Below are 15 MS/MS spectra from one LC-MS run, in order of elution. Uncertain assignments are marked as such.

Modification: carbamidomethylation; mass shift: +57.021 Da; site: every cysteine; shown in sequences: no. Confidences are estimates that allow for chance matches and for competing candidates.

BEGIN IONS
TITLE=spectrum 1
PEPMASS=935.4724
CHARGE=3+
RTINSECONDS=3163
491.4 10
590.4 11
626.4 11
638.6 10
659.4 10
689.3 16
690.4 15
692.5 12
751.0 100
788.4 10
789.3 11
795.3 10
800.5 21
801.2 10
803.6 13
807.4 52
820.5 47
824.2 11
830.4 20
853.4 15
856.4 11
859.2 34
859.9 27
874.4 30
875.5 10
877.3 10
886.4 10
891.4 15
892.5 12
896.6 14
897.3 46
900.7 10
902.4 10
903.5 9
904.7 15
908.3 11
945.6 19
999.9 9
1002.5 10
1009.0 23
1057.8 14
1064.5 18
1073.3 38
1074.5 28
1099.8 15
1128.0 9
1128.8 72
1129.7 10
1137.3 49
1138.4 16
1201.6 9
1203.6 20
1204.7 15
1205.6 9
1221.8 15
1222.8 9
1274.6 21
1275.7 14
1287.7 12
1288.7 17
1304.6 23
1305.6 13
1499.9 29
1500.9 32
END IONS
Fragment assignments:
- y(5), 590.4
- y(6) +V, 689.3
- y(8) +GK, 874.4
- y(9) +A, 945.6
- y(10) +E, 1074.5
- y(11) +E, 1203.6
- y(12) +A, 1274.6
- y(14) +PK, 1499.9
- y(17)^2 +SEV, 908.3
- y(19)^2 +NS, 1009.0
- y(20)^2 +E, 1073.3
- y(21)^2 +Q, 1137.3
- y(22)^2 +K, 1201.6
- y(23)^3 +S, 830.4
- y(24)^3 +S, 859.2
- b(6), 659.4
- b(7) +E, 788.4
- b(8) +N, 902.4
- b(12), 1304.6
- b(23)^2, 1221.8
- b(13)-H2O^2, 692.5
- b(15)^2 or y(22)^3, 801.2
- y(8)-H2O or b(16)-H2O^2, 856.4
- y(8) 13C, 875.5
- y(11) 13C, 1204.7
- y(12) 13C, 1275.7
- b(12) 13C, 1305.6
- y(14) 13C, 1500.9
Ranked matches:
- DISSKQENSSEVPKAEEAGKVVESQK as its M+1 isotope, probability 95%
Modified residues: none
Bonds covered: 17 of 25
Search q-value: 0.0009
From protein: La protein homolog (sla1, P87058)
Observed mass: 2803.395 Da (M+1 peak)

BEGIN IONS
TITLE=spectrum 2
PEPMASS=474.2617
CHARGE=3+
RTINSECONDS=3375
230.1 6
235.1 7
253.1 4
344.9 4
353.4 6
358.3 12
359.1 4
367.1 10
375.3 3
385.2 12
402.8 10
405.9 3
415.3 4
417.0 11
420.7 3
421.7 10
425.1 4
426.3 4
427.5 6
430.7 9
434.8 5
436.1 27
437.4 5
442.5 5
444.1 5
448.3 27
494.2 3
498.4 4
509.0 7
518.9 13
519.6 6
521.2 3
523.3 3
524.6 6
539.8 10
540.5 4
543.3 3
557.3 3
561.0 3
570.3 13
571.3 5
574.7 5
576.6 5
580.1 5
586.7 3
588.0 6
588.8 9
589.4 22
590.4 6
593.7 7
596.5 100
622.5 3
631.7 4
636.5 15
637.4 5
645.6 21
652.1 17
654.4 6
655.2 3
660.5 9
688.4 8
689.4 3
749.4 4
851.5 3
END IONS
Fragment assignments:
- y(5), 589.4
- y(6) +V, 688.4
- y(7) +Y, 851.5
- y(7)^2, 426.3
- y(9)^2 +GK, 518.9
- b(3) +(+26.02)-DKD, 385.2
- b(5) +GK, 570.3
- b(7)^2 +YV, 417.0
- b(10)^2 +SKE, 588.8
- b(11)^2 +L, 645.6
- b(11)^3, 430.7
- b(6)-H2O^2, 358.3
- b(11)-H2O^2, 636.5
- b(3)-H2O or b(6)^2, 367.1
- y(5) 13C, 590.4
- y(6) 13C, 689.4
Ranked matches:
- (+26.02)-DKDGKYVSKELI, probability 90%
Modified residues: an acetaldehyde adduct on the N-terminus
Bonds covered: 6 of 11
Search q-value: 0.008
From protein: Phosphoglycerate mutase (gpm1, P36623)
Observed mass: 1419.763 Da

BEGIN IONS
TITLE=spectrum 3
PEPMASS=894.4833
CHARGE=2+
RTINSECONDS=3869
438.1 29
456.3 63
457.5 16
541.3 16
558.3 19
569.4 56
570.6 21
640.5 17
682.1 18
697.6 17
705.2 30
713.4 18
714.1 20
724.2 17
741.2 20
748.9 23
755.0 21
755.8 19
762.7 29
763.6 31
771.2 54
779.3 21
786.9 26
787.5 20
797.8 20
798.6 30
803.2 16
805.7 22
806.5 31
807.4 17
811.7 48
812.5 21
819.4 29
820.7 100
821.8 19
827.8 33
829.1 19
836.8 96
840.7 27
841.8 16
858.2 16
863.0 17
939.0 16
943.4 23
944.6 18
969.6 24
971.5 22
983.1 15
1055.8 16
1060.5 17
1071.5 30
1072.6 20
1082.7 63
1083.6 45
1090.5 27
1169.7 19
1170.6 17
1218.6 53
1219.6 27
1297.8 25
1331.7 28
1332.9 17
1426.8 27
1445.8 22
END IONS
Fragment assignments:
- y(6), 705.2
- y(10), 1090.5
- y(11) +K, 1218.6
- y(12) +I, 1331.7
- y(14)^2 +KI, 786.9
- y(15)^2 +V, 836.8
- b(4), 456.3
- b(5) +I, 569.4
- b(6) +K, 697.6
- b(9) +SGQ, 969.6
- b(10) +L, 1082.7
- b(11) +S, 1169.7
- b(12) +Q, 1297.8
- b(13) +E, 1426.8
- b(14)^2 +N, 771.2
- b(15)^2 +V, 820.7
- a(5), 541.3
- b(13)^2 or y(13)-H2O^2, 714.1
- b(4) 13C, 457.5
- b(10) 13C, 1083.6
- b(11) 13C, 1170.6
- y(11) 13C, 1219.6
Ranked matches:
- DVKIIKSGQLSQENVE as its M+1 isotope, probability 99%
Modified residues: none
Bonds covered: 12 of 15
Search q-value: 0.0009
From protein: Peptidyl-prolyl cis-trans isomerase B (cyp4, O94273)
Observed mass: 1786.952 Da (M+1 peak)

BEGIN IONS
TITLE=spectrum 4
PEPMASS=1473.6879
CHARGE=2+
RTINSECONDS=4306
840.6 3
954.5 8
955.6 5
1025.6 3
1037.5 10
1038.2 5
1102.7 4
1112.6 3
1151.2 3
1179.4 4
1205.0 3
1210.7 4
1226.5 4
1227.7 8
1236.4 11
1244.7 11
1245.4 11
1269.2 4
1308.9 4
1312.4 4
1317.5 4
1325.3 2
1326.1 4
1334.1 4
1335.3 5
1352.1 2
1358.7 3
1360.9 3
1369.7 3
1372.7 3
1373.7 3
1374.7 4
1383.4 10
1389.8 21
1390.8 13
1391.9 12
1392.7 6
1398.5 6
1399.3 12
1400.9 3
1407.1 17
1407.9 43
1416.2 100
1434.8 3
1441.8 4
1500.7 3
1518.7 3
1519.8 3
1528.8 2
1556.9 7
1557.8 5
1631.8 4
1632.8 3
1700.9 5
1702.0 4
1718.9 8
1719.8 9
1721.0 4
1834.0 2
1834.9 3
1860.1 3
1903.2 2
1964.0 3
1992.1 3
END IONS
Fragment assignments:
- y(7), 954.5
- y(8) +A, 1025.6
- y(9) +S, 1112.6
- y(10) +N, 1226.5
- y(11) +Y, 1389.8
- y(12) +E, 1518.7
- y(13) +L, 1631.8
- y(14) +S, 1718.9
- y(17)^2 +AKR, 1037.5
- y(21)^2, 1244.7
- y(23)^2 +VE, 1358.7
- b(11), 1227.7
- b(14) +SLE, 1556.9
- b(16) +YN, 1834.0
- y(11)-NH3, 1372.7
- y(12)-H2O, 1500.7
- y(14)-H2O, 1700.9
- b(11)-NH3, 1210.7
- a(14), 1528.8
- a(18), 1964.0
- y(7) 13C, 955.6
- y(11)-NH3 13C, 1373.7
- y(11) 13C, 1390.8
- y(12) 13C, 1519.8
- b(14) 13C, 1557.8
- y(13) 13C, 1632.8
- y(14)-H2O 13C, 1702.0
- b(16) 13C, 1834.9
Ranked matches:
- DNVENGNEAKRSLEYNSAPNYRELY as its M+1 isotope, probability 98%
Modified residues: none
Bonds covered: 11 of 24
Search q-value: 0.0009
From protein: Probable ketol-acid reductoisomerase, mitochondrial (ilv5, P78827)
Observed mass: 2945.361 Da (M+1 peak)

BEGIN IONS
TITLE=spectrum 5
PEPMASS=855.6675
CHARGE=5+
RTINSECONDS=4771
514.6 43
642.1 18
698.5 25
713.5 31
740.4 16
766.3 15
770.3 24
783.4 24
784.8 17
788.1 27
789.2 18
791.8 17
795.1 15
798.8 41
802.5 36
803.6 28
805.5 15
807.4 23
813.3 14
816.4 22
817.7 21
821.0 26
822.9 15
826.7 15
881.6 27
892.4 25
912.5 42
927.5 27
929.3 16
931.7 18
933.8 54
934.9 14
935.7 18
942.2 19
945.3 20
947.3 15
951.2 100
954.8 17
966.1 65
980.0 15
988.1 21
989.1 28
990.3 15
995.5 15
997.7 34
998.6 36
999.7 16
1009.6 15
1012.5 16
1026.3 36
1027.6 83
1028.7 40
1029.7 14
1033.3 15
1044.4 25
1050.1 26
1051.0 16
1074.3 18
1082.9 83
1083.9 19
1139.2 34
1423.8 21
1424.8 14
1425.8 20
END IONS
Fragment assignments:
- y(7), 802.5
- y(9) +PK, 1027.6
- y(9)^2, 514.6
- y(13), 1423.8
- y(18)^2, 989.1
- y(26)^3, 997.7
- b(12)^2, 642.1
- b(29)^3, 1082.9
- y(9)-H2O, 1009.6
- y(9) 13C, 1028.7
- y(13) 13C, 1424.8
Ranked matches:
- DGIKESGVPRKDIWVTSKLWCNAHAPEAVPKALEKTLK as its M+2 isotope, probability 85%
Modified residues: only the fixed ones
Bonds covered: 5 of 37
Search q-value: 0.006
From protein: Uncharacterized oxidoreductase C26F1.07 (SPAC26F1.07, Q10494)
Observed mass: 4273.301 Da (M+2 peak)

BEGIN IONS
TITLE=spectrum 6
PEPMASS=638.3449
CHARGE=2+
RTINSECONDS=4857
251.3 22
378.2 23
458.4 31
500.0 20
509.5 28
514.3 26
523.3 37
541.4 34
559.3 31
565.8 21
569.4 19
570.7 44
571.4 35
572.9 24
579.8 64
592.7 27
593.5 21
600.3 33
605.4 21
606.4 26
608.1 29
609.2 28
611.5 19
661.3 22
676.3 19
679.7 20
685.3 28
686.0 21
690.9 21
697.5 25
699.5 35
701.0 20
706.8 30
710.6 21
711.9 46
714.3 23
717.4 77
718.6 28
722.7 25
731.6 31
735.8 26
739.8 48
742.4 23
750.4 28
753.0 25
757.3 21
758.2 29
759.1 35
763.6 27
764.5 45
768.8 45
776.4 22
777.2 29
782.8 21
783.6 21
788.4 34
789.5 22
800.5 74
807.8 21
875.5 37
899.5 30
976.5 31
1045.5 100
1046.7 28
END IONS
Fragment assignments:
- y(7), 717.4
- y(8) +A, 788.4
- y(9) +S, 875.5
- y(10) +T, 976.5
- b(6), 559.3
- b(11), 1045.5
- b(11)^2, 523.3
- b(12)^2 +I, 579.8
- b(8)-NH3, 714.3
- y(7) 13C, 718.6
- y(8) 13C, 789.5
- b(11) 13C, 1046.7
Ranked matches:
- DALTSAN(+0.98)GKSVIV, probability 90%
Modified residues: deamidation on N7
Bonds covered: 6 of 12
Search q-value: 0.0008
From protein: Protein arg11, mitochondrial (arg11, P31318)
Observed mass: 1274.675 Da

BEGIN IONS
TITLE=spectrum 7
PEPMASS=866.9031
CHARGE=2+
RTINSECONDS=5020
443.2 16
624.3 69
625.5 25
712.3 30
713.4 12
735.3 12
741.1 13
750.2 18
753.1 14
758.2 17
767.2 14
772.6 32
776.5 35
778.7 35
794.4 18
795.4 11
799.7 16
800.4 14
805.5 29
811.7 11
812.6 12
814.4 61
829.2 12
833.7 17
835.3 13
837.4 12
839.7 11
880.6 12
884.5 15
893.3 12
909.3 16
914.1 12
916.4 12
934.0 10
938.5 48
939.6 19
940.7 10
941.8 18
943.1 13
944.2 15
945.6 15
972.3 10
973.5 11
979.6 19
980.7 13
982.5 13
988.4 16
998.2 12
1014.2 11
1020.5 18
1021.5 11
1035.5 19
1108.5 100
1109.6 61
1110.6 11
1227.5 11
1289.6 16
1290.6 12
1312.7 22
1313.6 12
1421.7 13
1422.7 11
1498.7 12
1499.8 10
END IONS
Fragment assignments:
- y(6), 794.4
- y(8) +PE, 1020.5
- b(6), 712.3
- b(8) +PE, 938.5
- b(9) +P, 1035.5
- b(11) +NY, 1312.7
- b(12) +W, 1498.7
- b(6) 13C, 713.4
- y(6) 13C, 795.4
- b(8) 13C, 939.6
- y(8) 13C, 1021.5
- b(11) 13C, 1313.6
- b(12) 13C, 1499.8
Ranked matches:
- DRPLTEPEPNYWQS as its M+1 isotope, probability 75%
Observed mass: 1731.792 Da (M+1 peak)

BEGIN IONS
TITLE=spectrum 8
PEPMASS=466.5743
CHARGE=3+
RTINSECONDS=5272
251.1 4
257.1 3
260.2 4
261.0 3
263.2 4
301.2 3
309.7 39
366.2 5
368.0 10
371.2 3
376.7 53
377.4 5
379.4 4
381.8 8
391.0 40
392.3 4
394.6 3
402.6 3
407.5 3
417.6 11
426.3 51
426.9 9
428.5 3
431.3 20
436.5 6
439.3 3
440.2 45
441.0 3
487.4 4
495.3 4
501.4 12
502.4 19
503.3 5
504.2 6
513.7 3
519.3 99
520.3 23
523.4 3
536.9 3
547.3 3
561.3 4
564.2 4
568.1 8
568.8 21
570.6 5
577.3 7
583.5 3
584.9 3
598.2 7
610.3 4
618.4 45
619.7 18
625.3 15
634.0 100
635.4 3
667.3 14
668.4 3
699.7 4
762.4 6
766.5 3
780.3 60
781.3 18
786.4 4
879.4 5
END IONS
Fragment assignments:
- y(4), 519.3
- y(5) +V, 618.4
- y(5)^2, 309.7
- y(6)^2 +L, 366.2
- y(10)^2, 577.3
- b(5), 610.3
- b(6) +G, 667.3
- b(7) +L, 780.3
- b(7)^2, 391.0
- b(8) +V, 879.4
- b(8)^2, 440.2
- b(9)^2 +Q, 504.2
- b(11)^2 +KM, 634.0
- b(8)-H2O^2, 431.3
- b(10)^2 or y(10)-NH3^2, 568.8
- b(11)-NH3^2 or b(11)-H2O^2, 625.3
- y(4) 13C, 520.3
- b(6) 13C, 668.4
- b(7) 13C, 781.3
Ranked matches:
- DEHIN(+0.98)GLVQKML, probability 98%
Modified residues: deamidation on N5
Bonds covered: 7 of 11
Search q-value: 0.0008
From protein: Large ribosomal subunit protein uL30B (rpl702, P25457)
Observed mass: 1396.701 Da

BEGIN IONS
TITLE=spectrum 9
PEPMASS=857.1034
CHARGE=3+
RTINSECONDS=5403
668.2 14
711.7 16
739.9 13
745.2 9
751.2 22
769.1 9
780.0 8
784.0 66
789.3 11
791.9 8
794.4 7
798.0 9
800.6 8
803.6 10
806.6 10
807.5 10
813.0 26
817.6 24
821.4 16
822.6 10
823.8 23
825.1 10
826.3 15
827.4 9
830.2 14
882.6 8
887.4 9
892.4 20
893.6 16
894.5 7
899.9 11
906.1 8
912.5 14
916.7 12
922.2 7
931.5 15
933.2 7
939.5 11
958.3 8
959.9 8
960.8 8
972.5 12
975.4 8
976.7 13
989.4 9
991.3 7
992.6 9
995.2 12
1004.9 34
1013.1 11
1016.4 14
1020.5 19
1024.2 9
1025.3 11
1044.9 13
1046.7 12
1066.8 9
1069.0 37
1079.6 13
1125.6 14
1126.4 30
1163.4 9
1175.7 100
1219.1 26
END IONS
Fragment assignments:
- y(8), 892.4
- b(8), 991.3
- b(11)^2 +PVF, 668.2
- b(12)^2 +S, 711.7
- b(13)^2 +G, 739.9
- b(16)^2 +PTP, 887.4
- b(18)^2 +SF, 1004.9
- b(19)^2 +Q, 1069.0
- b(20)^2 +N, 1125.6
- b(21)^3 +V, 784.0
- b(17)-H2O^2, 922.2
Ranked matches:
- MKIYAVREPVFSGPTPSFQNVSN as its M+1 isotope, probability 98%
Modified residues: none
Bonds covered: 10 of 22
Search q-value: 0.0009
From protein: Actin-like protein arp5 (arp5, Q9Y7X8)
Observed mass: 2568.288 Da (M+1 peak)

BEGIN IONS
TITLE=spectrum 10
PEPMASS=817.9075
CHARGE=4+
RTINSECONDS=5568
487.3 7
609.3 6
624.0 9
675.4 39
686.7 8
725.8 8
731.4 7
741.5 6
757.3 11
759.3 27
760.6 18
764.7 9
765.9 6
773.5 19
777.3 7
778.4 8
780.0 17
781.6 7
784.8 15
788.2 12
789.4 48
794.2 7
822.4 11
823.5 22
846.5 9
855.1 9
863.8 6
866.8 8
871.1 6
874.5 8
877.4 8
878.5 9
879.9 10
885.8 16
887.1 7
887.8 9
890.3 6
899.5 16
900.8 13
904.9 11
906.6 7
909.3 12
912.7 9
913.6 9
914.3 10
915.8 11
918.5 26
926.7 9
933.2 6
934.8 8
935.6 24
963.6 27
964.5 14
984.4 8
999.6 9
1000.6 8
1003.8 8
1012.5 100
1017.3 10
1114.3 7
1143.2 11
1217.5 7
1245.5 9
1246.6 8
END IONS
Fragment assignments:
- y(15)^2, 822.4
- y(19)^3, 675.4
- y(21)^2 +GF, 1114.3
- b(6), 759.3
- b(8) +PK, 984.4
- b(11) +GGF, 1245.5
- y(7)-NH3, 789.4
- y(8)-NH3, 846.5
- a(6), 731.4
- y(18)^2 or b(18)^2, 963.6
- b(11) 13C, 1246.6
Ranked matches:
- DRPFGWPKGGFPGPQGPFYCGVGTGRVFAR as its M+1 isotope, probability 70%
- DRPFGWPKGGFPGPQ(+0.98)GPFYCGVGTGRVFAR, probability 25%
Deamidation and a 13C precursor both add about 1 Da.
From protein: Glutamine synthetase (gln1, Q09179)
Observed mass: 3267.601 Da (M+1 peak)

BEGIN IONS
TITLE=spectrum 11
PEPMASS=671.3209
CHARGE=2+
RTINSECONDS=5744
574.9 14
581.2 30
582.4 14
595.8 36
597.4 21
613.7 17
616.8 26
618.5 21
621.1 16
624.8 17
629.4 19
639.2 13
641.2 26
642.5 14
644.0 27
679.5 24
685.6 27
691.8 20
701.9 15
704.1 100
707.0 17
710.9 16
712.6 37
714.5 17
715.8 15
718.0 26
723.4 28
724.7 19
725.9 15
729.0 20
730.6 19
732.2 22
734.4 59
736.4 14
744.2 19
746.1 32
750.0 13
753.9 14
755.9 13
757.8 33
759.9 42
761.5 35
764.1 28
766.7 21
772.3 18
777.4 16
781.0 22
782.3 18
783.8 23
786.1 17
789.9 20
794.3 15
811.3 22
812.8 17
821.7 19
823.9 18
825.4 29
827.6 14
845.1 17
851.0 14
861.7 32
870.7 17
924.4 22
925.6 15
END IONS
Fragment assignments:
- y(4), 581.2
- y(6) +LM, 825.4
- y(7) +V, 924.4
- y(4) 13C, 582.4
- y(7) 13C, 925.6
Ranked matches:
- DAMVVLMNYRE as its M+1 isotope, probability 40%
Observed mass: 1340.627 Da (M+1 peak)

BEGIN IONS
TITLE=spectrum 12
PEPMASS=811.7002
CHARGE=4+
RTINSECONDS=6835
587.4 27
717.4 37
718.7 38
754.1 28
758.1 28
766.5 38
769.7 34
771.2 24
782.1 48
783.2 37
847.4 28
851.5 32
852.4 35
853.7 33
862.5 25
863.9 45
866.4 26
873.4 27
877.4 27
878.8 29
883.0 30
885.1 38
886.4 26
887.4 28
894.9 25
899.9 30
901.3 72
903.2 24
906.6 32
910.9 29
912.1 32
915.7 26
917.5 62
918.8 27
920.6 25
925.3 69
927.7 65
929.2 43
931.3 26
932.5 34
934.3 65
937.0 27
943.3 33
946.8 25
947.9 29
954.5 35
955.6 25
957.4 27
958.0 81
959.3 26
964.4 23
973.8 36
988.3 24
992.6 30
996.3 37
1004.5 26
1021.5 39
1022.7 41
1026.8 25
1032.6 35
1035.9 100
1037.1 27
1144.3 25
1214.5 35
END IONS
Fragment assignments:
- y(9), 957.4
- y(19)^2, 1035.9
- b(9), 932.5
- b(11)^2 +QL, 587.4
- b(24)^3, 877.4
Ranked matches:
- DPTVHGIIVQLPLPAHINEQIITEAVAPEK as its M+1 isotope, probability 30%
Observed mass: 3242.772 Da (M+1 peak)

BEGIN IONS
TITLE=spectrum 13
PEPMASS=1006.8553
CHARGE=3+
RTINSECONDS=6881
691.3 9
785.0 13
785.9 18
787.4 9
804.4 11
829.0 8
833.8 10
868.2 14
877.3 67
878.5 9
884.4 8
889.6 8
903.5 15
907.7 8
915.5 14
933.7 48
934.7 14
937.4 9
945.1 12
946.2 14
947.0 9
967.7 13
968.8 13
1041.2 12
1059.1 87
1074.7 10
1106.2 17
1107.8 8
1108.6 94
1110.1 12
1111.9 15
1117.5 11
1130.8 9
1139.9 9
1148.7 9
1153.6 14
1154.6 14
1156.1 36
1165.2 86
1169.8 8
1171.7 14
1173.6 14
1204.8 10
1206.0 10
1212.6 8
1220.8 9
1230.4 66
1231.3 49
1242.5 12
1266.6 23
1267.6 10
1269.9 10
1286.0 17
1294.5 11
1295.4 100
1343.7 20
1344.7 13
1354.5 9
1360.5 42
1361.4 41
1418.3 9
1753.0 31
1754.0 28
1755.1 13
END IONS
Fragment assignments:
- y(7), 915.5
- y(9) +QQ, 1171.7
- y(11) +TA, 1343.7
- y(13)^2 +PK, 785.0
- y(15) +PS, 1753.0
- y(15)^2, 877.3
- y(16)^2 +L, 933.7
- y(21)^2, 1230.4
- y(23)^2 +ME, 1360.5
- b(6), 691.3
- b(7) +I, 804.4
- b(8) +V, 903.5
- b(11) +LHL, 1266.6
- y(15)-H2O^2, 868.2
- b(10) or y(9)-H2O, 1153.6
- b(11) 13C, 1267.6
- y(11) 13C, 1344.7
- y(15) 13C, 1754.0
Ranked matches:
- DALMEMIVLHLPSPKTAQQYRAETLY, probability 99%
Modified residues: none
Bonds covered: 11 of 25
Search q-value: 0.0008
From protein: Elongation factor 2 (eft201, O14460)
Observed mass: 3017.544 Da
Cleavage: one end was not made by the enzyme

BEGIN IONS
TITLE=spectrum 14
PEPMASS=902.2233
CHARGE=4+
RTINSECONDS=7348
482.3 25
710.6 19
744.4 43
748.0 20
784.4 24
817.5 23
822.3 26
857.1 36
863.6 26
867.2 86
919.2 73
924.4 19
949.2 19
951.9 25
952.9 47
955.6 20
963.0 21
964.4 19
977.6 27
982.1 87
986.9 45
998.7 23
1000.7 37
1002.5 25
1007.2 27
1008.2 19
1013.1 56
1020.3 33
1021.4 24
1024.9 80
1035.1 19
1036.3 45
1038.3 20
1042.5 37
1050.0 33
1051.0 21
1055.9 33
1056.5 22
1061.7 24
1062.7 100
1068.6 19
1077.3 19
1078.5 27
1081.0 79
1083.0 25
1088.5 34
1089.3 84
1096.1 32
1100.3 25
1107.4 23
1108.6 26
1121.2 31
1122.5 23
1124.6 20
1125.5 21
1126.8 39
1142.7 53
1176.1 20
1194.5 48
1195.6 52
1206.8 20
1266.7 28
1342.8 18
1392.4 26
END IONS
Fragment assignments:
- y(4), 482.3
- y(6) +YV, 744.4
- y(8) +EF, 1020.3
- y(9) +S, 1107.4
- y(10) +S, 1194.5
- y(30)^3, 1088.5
- b(11), 1124.6
- b(19)^2, 1007.2
- b(21)^2 +LD, 1121.2
- b(21)^3, 748.0
- y(8) 13C, 1021.4
Ranked matches:
- DLIVEAINKAGYEGKIKIGLDVASSEFYVDGKY as its M+1 isotope, probability 40%
- DLIVEAIN(+0.98)KAGYEGKIKIGLDVASSEFYVDGKY, probability 30%
Deamidation and a 13C precursor both add about 1 Da.
Observed mass: 3604.864 Da (M+1 peak)

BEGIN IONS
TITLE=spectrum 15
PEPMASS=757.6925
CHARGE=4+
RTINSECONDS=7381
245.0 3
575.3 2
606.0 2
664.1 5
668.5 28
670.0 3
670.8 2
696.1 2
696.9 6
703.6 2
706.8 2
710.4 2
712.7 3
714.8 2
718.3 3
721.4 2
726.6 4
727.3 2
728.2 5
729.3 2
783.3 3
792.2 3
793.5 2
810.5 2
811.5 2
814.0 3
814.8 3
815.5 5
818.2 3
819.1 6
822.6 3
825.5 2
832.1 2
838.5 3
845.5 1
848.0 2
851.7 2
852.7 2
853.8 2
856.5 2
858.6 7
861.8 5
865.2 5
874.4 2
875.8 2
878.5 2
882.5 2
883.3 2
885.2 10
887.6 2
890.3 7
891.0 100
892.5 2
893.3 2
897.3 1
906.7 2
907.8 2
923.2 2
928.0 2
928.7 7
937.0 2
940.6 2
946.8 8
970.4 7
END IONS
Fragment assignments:
- y(15)^2, 882.5
- y(23)^3, 891.0
- b(2) +DE, 245.0
- b(23)^3 or y(23)-NH3^3, 885.2
Ranked matches:
- DEIPEALRLLLQALLKCPKLHTVRLS as its M+1 isotope, probability 65%
- DEIPEALRLLLQ(+0.98)ALLKCPKLHTVRLS, probability 30%
Deamidation and a 13C precursor both add about 1 Da.
From protein: Ran GTPase-activating protein 1 (rna1, P41391)
Observed mass: 3026.741 Da (M+1 peak)

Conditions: The sample under study is from Schizosaccharomyces pombe OY26. The sample: strain: oy26; material: whole cell lysate; extract: in-gel digest with AspN. Proteolytic enzyme: Asp-N. Precursors were fragmented using CID; instrument: LTQ Orbitrap Elite. Fragment masses are of low resolution, good to about 0.5 m/z.